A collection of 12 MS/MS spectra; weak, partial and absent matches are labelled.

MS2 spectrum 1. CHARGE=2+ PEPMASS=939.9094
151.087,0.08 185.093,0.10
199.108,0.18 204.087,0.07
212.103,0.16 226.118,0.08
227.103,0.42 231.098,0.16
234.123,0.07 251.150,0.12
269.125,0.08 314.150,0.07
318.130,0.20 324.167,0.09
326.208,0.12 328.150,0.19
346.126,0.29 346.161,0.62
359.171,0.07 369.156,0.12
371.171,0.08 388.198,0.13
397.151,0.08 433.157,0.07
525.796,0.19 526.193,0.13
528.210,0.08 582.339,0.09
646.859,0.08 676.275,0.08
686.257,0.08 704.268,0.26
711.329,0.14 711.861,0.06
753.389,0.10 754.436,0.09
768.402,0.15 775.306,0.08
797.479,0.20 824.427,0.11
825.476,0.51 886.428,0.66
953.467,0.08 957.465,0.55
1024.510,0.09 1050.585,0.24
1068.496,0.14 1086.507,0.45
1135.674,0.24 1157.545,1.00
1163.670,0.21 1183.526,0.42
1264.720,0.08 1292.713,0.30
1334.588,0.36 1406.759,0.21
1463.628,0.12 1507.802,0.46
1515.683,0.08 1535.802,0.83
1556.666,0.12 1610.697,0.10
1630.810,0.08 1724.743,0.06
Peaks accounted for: no assignments
Putative peptide: unknown

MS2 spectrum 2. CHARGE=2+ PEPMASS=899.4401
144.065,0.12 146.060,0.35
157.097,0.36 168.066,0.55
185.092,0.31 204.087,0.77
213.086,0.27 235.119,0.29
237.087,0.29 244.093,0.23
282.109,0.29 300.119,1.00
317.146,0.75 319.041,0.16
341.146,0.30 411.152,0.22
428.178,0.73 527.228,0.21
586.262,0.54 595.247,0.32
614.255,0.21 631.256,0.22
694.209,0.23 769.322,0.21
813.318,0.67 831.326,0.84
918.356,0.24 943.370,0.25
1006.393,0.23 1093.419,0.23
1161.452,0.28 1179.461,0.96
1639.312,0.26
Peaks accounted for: no assignments
Putative peptide: not identified

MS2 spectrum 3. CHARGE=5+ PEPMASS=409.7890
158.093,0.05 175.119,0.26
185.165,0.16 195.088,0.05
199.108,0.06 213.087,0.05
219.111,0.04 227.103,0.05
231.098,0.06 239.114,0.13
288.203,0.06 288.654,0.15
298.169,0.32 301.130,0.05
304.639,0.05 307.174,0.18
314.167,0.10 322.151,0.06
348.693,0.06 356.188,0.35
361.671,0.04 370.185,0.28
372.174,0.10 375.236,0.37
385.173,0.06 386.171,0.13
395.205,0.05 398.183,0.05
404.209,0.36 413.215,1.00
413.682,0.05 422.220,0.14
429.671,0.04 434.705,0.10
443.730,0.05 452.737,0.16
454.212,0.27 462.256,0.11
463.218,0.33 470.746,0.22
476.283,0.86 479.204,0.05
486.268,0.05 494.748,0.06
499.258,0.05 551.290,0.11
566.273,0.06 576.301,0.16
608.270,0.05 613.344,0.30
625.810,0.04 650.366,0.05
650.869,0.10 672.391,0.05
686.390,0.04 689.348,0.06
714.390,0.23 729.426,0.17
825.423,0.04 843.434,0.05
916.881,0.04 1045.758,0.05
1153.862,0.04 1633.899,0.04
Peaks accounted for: 175.119: y1 | 288.203: y2 | 375.236: y3 | 195.088: b2 | 372.174: b8 2+ | 158.093: y1-NH3
Putative peptide: GHFAGSSVTFSC[Carbamidomethyl]DPGYSLR (0.90)
Modifications: carbamidomethylation on C12; Calculated mass: 2043.9109 Da; Precursor error: -1.1 ppm; Explained intensity: 10%; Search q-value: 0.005; Protein's organism: Mus musculus

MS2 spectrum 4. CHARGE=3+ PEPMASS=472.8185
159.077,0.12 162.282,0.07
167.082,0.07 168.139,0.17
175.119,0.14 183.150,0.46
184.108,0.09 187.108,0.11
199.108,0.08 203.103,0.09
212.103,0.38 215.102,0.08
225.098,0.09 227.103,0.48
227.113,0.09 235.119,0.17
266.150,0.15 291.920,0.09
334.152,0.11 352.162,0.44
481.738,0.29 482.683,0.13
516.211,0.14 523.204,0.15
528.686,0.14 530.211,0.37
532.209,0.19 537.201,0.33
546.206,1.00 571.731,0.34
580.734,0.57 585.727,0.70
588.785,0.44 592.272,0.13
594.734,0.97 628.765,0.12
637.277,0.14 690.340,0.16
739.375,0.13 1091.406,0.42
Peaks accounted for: no assignments
Putative peptide: unknown

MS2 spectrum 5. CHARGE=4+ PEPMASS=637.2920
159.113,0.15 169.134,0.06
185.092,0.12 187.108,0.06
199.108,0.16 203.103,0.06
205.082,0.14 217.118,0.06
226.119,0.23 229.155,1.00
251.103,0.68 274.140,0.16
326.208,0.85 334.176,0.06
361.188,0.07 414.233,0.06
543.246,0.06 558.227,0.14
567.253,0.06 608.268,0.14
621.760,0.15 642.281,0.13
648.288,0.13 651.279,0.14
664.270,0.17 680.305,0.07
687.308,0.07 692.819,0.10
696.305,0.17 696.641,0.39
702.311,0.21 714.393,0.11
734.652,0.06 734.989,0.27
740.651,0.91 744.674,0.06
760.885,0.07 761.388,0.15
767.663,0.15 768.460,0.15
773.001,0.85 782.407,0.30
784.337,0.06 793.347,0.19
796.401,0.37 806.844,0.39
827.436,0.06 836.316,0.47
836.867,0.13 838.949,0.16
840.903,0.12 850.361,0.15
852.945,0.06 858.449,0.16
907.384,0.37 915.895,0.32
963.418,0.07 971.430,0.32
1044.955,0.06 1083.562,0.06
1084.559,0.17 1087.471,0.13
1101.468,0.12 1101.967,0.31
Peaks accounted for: no assignments
Putative peptide: unassigned

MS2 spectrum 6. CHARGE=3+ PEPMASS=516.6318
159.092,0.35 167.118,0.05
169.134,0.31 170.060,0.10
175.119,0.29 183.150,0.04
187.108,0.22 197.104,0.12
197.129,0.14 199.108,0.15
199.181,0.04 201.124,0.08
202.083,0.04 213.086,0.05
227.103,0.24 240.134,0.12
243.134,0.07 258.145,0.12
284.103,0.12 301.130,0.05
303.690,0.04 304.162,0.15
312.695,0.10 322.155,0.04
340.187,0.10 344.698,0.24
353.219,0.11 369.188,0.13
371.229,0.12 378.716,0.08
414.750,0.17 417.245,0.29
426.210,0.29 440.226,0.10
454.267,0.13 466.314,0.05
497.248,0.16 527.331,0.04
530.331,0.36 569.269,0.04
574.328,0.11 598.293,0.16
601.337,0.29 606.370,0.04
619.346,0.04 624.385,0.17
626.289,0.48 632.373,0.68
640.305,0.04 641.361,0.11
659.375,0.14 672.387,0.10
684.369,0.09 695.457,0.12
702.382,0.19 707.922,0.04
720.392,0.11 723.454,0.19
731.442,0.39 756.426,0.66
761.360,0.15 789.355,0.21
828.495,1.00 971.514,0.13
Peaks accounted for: 632.373: y6 | 731.442: y7 | 828.495: y8 | 414.750: y8 2+ | 258.145: b2 | 371.229: b3 | 619.346: b5 | 720.392: b6 | 672.387: b12 2+ | 187.108: y2-H2O | 240.134: b2-H2O | 353.219: b3-H2O | 601.337: b5-H2O | 702.382: b6-H2O | 466.314: int(PVLR) | 624.385: int(PVLRAS)
Putative peptide: KELFTTPVLRASVS (0.99)
Modifications: none; Calculated mass: 1546.8719 Da; Precursor error: +1.1 ppm; Explained intensity: 35%; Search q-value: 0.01; Protein's organism: Mus musculus

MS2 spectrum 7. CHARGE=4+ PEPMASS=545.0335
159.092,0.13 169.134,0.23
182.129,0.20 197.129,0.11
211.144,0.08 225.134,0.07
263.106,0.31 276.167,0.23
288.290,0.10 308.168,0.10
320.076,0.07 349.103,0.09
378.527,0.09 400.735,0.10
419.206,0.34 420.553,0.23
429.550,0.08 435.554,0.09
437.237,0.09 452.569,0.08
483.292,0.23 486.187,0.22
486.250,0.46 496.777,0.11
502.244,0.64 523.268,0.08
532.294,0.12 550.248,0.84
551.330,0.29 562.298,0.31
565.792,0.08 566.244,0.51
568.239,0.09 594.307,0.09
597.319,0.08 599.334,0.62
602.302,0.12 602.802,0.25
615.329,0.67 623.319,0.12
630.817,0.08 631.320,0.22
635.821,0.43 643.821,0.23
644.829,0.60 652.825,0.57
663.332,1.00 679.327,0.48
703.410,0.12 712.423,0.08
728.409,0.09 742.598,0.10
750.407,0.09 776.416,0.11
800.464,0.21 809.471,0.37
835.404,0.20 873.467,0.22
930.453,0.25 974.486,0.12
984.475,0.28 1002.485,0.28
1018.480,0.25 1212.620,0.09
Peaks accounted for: no assignments
Putative peptide: no confident match

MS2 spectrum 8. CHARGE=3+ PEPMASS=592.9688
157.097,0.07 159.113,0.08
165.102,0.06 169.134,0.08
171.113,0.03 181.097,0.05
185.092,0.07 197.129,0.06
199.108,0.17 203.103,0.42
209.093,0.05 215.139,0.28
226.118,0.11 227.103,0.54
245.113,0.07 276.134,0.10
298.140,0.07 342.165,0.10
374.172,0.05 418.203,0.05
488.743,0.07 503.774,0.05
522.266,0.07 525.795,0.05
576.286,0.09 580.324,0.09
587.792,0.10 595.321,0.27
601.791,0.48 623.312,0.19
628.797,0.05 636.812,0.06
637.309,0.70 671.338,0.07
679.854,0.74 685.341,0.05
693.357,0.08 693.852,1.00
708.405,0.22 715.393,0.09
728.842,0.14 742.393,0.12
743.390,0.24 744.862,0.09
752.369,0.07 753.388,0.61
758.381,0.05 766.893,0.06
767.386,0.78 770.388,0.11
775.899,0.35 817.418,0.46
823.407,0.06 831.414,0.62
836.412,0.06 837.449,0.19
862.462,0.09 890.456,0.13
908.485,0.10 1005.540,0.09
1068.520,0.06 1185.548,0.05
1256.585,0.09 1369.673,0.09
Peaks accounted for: no assignments
Putative peptide: none found

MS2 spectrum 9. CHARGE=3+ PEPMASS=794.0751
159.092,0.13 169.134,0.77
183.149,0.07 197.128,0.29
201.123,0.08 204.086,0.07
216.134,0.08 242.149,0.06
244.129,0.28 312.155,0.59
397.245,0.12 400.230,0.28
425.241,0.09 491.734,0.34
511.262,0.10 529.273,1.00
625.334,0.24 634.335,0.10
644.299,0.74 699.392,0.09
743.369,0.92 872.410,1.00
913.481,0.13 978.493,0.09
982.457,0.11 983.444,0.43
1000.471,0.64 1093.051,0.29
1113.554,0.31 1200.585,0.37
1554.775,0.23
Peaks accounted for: no assignments
Putative peptide: not identified

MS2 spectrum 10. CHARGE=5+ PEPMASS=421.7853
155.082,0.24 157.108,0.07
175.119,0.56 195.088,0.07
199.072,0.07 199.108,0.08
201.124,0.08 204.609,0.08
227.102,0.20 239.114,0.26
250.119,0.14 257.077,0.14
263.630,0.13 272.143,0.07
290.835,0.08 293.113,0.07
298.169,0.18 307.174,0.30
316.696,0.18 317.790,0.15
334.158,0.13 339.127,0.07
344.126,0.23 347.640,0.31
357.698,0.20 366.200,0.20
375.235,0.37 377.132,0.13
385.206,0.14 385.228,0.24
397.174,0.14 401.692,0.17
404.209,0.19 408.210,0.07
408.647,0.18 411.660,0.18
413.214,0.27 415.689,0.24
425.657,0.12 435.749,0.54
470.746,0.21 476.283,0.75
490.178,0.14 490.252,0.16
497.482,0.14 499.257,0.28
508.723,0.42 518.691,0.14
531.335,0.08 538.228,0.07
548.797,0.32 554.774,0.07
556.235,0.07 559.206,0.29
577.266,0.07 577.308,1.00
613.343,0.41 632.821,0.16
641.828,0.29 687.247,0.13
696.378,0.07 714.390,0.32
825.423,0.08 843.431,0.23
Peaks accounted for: no assignments
Putative peptide: no confident match

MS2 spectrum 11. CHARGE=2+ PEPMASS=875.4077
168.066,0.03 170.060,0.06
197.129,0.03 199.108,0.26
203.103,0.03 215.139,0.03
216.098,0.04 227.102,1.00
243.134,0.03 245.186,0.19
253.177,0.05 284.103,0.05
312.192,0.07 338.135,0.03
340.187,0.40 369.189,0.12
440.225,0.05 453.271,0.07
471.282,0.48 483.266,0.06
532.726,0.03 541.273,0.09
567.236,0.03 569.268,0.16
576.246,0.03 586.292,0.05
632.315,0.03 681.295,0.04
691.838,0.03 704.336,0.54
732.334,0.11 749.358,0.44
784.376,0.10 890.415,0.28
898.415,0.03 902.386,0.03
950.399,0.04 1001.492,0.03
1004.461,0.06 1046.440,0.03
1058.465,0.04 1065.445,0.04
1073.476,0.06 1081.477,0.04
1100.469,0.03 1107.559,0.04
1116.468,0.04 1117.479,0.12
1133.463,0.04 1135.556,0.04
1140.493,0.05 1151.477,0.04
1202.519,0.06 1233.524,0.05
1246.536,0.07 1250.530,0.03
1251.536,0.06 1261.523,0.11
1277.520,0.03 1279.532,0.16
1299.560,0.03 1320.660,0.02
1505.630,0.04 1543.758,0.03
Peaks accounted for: no assignments
Putative peptide: not identified

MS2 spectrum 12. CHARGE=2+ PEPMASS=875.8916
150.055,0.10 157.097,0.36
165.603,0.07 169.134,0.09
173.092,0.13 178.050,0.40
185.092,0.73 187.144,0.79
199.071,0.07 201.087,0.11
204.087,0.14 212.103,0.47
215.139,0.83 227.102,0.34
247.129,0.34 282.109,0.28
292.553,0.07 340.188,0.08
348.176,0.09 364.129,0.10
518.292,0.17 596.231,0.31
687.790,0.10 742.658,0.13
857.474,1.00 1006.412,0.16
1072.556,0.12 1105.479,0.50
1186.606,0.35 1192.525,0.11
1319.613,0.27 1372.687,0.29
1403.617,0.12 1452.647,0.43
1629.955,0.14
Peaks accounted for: no assignments
Putative peptide: no peptide assigned

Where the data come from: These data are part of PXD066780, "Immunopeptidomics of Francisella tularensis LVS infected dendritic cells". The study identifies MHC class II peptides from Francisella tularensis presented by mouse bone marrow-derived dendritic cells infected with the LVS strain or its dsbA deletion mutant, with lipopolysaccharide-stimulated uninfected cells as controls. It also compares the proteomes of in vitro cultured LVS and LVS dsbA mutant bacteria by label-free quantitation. MHC-II (I-Ab) complexes were immunoprecipitated with Y-3P antibody, acid-eluted and cleaned by SCX and C18 solid-phase extraction. Bacterial pellets were lysed in SDC and digested with Lys-C/trypsin. Nano-LC C18 reversed phase with positive-mode HCD DDA on a Q Exactive. These are peptides measured without any protease digest. Instrument | Q Exactive.